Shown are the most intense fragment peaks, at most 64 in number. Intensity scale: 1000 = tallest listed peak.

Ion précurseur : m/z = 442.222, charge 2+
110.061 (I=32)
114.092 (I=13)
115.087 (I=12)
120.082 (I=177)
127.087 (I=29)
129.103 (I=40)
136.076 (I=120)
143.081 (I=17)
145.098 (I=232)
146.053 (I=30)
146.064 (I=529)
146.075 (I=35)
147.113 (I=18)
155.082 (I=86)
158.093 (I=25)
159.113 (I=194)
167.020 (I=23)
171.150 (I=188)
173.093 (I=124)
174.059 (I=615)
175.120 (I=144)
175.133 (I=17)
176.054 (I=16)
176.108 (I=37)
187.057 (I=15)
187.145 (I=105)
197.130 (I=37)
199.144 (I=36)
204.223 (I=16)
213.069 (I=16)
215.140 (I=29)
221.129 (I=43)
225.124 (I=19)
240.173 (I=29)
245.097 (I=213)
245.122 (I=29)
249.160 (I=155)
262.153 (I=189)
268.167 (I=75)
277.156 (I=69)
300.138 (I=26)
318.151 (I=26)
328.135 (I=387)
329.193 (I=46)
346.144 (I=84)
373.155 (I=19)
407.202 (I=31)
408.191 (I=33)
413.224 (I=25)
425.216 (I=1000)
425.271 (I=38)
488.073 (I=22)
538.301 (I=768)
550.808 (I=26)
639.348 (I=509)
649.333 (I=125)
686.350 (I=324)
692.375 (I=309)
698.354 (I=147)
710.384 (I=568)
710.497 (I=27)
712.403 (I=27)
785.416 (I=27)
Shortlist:
- (ac)-MATLYSR (confidence 0.99)
Theoretical neutral mass: 882.4269 Da | Intensity explained: 76% | Bonds covered: 6 of 6 | Taxon: Homo sapiens | Observed mass: 882.429 Da | Residues whose order the peaks leave open: none
Interpreted peaks:
y1: 175.120
y2: 262.153
y3: 425.216
y4: 538.301
y5: 639.348
y6: 710.384
b1: 174.059
b2: 245.097
b3: 346.144
y1-NH3: 158.093
y2-NH3: 245.122
y3-H2O: 407.202
y3-NH3: 408.191
y6-H2O: 692.375
b3-H2O: 328.135
a1: 146.064
a3: 318.151
int(AT-CO): 145.098
int(AT-H2O): 155.082
int(AT): 173.093
int(TL-CO): 187.145
int(TL-H2O): 197.130
int(TL): 215.140
int(LY-CO): 249.160
int(LY): 277.156
Y immonium: 136.076

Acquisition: Species sampled: Homo sapiens. Proteins were cut into peptides with trypsin. Which fragmentation method? HCD.